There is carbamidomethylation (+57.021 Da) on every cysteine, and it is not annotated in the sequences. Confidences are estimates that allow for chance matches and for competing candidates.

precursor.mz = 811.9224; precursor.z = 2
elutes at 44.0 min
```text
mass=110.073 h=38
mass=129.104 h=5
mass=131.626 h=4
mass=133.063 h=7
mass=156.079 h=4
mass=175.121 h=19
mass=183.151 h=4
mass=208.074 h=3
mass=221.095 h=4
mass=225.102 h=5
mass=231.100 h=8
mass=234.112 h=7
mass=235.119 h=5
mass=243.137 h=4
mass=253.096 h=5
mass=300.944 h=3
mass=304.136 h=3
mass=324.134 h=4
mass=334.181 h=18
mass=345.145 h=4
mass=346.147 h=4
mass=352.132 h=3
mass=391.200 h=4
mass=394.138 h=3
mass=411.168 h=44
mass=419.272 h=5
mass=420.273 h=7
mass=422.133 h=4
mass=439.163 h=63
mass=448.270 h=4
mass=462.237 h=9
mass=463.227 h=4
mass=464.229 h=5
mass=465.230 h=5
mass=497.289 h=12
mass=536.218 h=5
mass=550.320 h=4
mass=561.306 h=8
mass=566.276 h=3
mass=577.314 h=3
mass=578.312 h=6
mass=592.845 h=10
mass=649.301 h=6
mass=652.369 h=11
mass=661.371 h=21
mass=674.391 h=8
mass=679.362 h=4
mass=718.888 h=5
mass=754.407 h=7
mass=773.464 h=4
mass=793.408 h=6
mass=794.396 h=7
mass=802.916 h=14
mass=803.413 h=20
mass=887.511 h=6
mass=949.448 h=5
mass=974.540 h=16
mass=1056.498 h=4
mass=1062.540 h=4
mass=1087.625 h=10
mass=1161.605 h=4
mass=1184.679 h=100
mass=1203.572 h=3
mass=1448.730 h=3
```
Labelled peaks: immonium H (110.073), y1 (175.121), internal DH-CO (225.102), internal DH (253.096), internal ADH (324.134), y3 (391.200), a4 (411.168), b4 (439.163), y4 (462.237), b5 (536.218), y5 (561.306), y11++ (592.845), b6 (649.301), y12-H2O++ (652.369), y12++ (661.371), y6 (674.391), y13++ (718.888), y14++ (754.407), y7 (773.464), precursor-H2O++ (802.916), precursor-NH3++ (803.413), y8 (887.511), b9 (949.448), y9 (974.540), b10 (1062.540), y10 (1087.625), b11 (1161.605), y11 (1184.679), b14 (1448.730)
Rank 1: DADHPLSNVIVATDR, near certain, 99%
Elemental formula: C68H111N21O25 | Share of listed intensity explained: 72% | Bonds covered: 13 of 14 | Species: Carnobacterium divergens | Observed mass: 1621.830 Da | Stretches of unproven order: T13-D14

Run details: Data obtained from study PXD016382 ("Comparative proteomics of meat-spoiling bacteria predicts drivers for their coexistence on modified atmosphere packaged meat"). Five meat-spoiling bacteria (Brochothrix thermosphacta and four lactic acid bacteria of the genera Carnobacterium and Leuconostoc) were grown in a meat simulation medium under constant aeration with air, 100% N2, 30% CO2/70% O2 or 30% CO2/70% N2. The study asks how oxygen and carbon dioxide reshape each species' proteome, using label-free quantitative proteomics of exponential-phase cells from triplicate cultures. Sample details: material: bacterial cells; medium: meat simulation medium; time: exponential growth phase. The digestion used trypsin. Acquired on Q Exactive HF-X with HCD.